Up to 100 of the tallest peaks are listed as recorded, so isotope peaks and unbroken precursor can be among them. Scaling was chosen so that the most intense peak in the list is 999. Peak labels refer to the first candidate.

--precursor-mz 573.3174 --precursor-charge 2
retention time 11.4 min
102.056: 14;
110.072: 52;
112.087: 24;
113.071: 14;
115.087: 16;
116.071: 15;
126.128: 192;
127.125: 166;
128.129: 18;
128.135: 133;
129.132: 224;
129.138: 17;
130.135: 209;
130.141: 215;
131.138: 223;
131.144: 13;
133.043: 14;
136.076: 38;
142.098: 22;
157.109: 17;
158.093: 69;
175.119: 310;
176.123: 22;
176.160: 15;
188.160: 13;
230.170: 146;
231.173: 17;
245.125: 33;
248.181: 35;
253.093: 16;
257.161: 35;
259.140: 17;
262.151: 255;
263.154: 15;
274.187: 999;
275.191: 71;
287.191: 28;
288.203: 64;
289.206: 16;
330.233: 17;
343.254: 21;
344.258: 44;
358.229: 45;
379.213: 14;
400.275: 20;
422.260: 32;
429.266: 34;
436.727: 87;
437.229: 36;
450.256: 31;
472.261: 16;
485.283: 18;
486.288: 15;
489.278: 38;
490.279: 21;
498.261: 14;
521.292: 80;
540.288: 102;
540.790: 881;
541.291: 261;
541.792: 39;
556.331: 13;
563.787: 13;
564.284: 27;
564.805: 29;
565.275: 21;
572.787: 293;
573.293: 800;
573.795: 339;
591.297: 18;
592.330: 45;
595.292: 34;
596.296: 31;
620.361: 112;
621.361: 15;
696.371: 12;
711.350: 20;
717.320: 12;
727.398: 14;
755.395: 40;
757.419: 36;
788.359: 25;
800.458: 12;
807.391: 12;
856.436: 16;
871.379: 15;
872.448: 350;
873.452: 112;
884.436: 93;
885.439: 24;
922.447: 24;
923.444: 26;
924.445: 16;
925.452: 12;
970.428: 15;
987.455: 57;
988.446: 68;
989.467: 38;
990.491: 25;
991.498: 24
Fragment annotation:
175.119 → y1
274.187 → y2
287.191 → b1
450.256 → b2
521.292 → b3
620.361 → b4
757.419 → b5
379.213 → b5++
872.448 → b6
436.727 → b6++
157.109 → y1-H2O
158.093 → y1-NH3
257.161 → y2-NH3
422.260 → a2
564.805 → precursor-NH3++
253.093 → internal HD
110.072 → imm(H)
112.087 → imm(R-NH3)
136.076 → imm(Y)
230.170 → cleaved tag
126.128 → reporter
127.125 → reporter
128.129 → reporter
128.135 → reporter
129.132 → reporter
129.138 → reporter
130.135 → reporter
130.141 → reporter
131.138 → reporter
131.144 → reporter
176.123 → y1 M+1
231.173 → cleaved tag M+1
275.191 → y2 M+1
437.229 → b6++ M+1
621.361 → b4 M+1
873.452 → b6 M+1
Suggested sequence: [+229.1629]-GYAVHDVR, 99%
PTMs: a TMT 6/10/11-plex tag on the N-terminus
Calculated monoisotopic mass: 1144.6192 Da
Error: +0.9 ppm
Neutral mass: 1144.620 Da
Probably co-isolated: [+229.1629]-QAYYESR, 2+, precursor 573.29. Ions: y2 262.151, b2 429.266, b3 592.330, y5 717.320, b4 755.395, y6 788.359, b5 884.436

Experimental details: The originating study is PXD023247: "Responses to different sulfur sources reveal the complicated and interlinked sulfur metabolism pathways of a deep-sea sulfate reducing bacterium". The sample material stems from Oceanidesulfovibrio marinus. The sample: run type: fraction series; strain: CS1; material: cells. The protease here was trypsin. Precursors were fragmented using HCD; instrument: Q Exactive Plus.